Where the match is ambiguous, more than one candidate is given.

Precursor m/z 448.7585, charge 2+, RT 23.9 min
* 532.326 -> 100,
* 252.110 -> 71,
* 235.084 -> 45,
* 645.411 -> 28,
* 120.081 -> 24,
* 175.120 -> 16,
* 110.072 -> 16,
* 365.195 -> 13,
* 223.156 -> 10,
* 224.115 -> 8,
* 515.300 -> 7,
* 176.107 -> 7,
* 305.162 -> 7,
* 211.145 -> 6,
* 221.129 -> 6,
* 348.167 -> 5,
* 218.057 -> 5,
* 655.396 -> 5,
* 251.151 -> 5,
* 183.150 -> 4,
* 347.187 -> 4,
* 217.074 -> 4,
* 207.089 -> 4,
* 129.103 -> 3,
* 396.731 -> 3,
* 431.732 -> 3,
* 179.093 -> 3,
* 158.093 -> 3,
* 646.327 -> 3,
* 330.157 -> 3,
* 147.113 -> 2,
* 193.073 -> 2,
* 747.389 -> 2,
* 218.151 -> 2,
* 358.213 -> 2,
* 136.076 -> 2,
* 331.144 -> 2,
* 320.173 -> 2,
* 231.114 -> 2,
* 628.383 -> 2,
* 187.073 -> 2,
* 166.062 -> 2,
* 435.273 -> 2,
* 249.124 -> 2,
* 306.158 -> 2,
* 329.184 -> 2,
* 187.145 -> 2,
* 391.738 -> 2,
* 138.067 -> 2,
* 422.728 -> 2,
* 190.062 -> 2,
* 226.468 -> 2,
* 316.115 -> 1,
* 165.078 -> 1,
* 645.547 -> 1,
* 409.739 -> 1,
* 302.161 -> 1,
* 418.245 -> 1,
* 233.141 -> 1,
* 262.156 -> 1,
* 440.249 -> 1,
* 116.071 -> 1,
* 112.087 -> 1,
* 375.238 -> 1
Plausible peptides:
#1 NHIPLFR, 99%
Mods: none; Formula: C42H65N13O9; Precursor mass error: -0.4 ppm; Share of listed intensity explained: 80%; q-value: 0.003; Neutral mass: 895.502 Da; Residues whose order the peaks leave open: L5-F6
Marked peaks: y4 at 532.326 | b2 at 252.110 | b2-NH3 at 235.084 | y5 at 645.411 | imm(F) at 120.081 | y1 at 175.120 | imm(H) at 110.072 | b3 at 365.195 | internal HI-CO at 223.156 | a2 at 224.115 | y4-NH3 at 515.300 | y2-NH3 at 305.162 | internal IP at 211.145 | b3-NH3 at 348.167 | internal HI at 251.151 | internal IP-CO at 183.150 | b3-H2O at 347.187 | y1-NH3 at 158.093 | internal PLF at 358.213 | y5-NH3 at 628.383 | y3 at 435.273 | y6(2+) at 391.738 | y3-NH3 at 418.245 | precursor-NH3(2+) at 440.249 | imm(R-NH3) at 112.087

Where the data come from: Digestion protease: trypsin. Peptides were fragmented with HCD.